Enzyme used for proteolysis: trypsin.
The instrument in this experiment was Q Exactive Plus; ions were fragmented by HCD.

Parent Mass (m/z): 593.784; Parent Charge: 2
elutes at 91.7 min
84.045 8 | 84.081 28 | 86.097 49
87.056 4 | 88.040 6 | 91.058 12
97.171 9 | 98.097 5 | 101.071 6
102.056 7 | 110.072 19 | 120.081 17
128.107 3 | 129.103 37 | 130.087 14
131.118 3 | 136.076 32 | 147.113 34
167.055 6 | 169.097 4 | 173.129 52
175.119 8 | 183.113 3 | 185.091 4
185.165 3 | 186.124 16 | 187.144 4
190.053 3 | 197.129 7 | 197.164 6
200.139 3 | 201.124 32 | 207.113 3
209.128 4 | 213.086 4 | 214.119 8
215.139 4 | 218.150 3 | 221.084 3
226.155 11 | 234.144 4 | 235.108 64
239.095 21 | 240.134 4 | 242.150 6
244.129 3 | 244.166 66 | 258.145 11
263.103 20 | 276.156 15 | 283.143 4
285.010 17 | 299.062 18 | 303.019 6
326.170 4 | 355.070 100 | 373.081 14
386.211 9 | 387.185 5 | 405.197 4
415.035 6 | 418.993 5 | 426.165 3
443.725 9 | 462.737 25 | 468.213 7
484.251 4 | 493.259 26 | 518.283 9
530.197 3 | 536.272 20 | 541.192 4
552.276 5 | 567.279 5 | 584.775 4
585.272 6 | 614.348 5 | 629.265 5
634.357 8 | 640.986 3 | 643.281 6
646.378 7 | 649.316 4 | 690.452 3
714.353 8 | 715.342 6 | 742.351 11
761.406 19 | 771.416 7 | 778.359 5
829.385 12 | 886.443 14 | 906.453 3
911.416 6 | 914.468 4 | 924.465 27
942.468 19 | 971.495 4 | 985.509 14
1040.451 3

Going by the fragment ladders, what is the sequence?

In neutral form, the 2+ precursor at m/z 593.784 has a mass of 1185.553 Da.

y ions in order from the C-terminus, measured from water plus a proton (19.018):
y1 147.113: +128.095 = K
y2 276.156: +129.043 = E
y3 405.197: +129.041 = E
y4 518.283: +113.086 = L/I
y5 646.378: +128.095 = K
y6 761.406: +115.028 = D
y7 924.465: +163.059 = Y
Gap from the last y ion to MH+: 262.10 = possibly D + F, or M + M

b-ion series, N-terminus onward, starting at 1.007 (a proton):
b2 263.103: +262.096 = possibly D + F, or M + M
b3 426.165: +163.062 = Y
b4 541.192: +115.027 = D
b 911.416: +370.224 = a gap, not read here
b 1040.451: +129.035 = E
From the last b ion to the whole peptide (MH+, less water): 128.10 = K

Putting the steps together: (262.096 Da)YDKLEEK. This is not a full sequence. I and L are not distinguished.

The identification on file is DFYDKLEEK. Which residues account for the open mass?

DF accounts for the 262.096 gap (calc. 262.095).
The whole peptide comes to 1185.555 Da, against 1185.553 measured.

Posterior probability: 99%
Fragment assignments: 84.045 [Imm-E-H2O] | 84.081 [Imm-K-NH3] | 86.097 [Imm-L/I] | 88.040 [a1] | 102.056 [Imm-E] | 120.081 [Imm-F] | 129.103 [y1-H2O] | 130.087 [y1-NH3] | 136.076 [Imm-Y] | 147.113 [y1] | 235.108 [a2] | 258.145 [y2-H2O] | 263.103 [b2] | 276.156 [y2] | 387.185 [y3-H2O] | 405.197 [y3] | 426.165 [b3] | 462.737 [y7++] | 518.283 [y4] | 536.272 [y8++] | 541.192 [b4] | 584.775 [p-H2O++] | 585.272 [p-NH3++] | 646.378 [y5] | 761.406 [y6] | 906.453 [y7-H2O] | 911.416 [b7] | 924.465 [y7] | 1040.451 [b8]